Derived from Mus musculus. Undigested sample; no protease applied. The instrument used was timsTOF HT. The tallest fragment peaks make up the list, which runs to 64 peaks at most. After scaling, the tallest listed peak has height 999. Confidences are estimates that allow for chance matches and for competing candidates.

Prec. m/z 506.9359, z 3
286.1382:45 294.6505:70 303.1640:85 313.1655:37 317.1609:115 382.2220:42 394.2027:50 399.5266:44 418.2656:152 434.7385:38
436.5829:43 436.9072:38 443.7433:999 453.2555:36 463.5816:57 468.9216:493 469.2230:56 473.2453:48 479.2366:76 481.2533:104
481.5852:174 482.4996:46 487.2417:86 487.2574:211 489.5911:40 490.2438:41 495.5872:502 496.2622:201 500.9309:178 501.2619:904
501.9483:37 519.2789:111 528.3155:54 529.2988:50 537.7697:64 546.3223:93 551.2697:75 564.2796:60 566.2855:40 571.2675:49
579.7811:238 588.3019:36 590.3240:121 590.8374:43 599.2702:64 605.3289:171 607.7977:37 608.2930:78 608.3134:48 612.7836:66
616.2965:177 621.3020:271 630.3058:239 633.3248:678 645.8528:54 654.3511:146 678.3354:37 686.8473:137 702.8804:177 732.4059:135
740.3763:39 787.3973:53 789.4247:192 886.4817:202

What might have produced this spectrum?
NPQRHPGWQGTLK
Reliability: very strong, 99%

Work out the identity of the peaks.
418.2656 y4, 546.3223 y5 +Q, 732.4059 y6 +W, 789.4247 y7 +G, 886.4817 y8 +P, 443.7433 y8 2+, 590.3240 y10 2+ +RH, 654.3511 y11 2+ +Q, 702.8804 y12 2+ +P, 468.9216 y12 3+, 496.2622 b4, 633.3248 b5 +H, 317.1609 b5 2+, 787.3973 b7 +PG, 394.2027 b7 2+, 487.2417 b8 2+ +W, 551.2697 b9 2+ +Q, 579.7811 b10 2+ +G, 630.3058 b11 2+ +T, 686.8473 b12 2+ +L, 528.3155 y5-H2O, 529.2988 y5-NH3, 434.7385 y8-H2O 2+, 479.2366 b4-NH3, 616.2965 b5-NH3, 571.2675 b10-NH3 2+, 621.3020 b11-H2O 2+, 678.3354 b12-NH3 2+, 605.3289 a5, 500.9309 p-H2O 3+, 501.2619 p-NH3 3+, 382.2220 int PQR, 469.2230 int PGWQ, 519.2789 int PQRH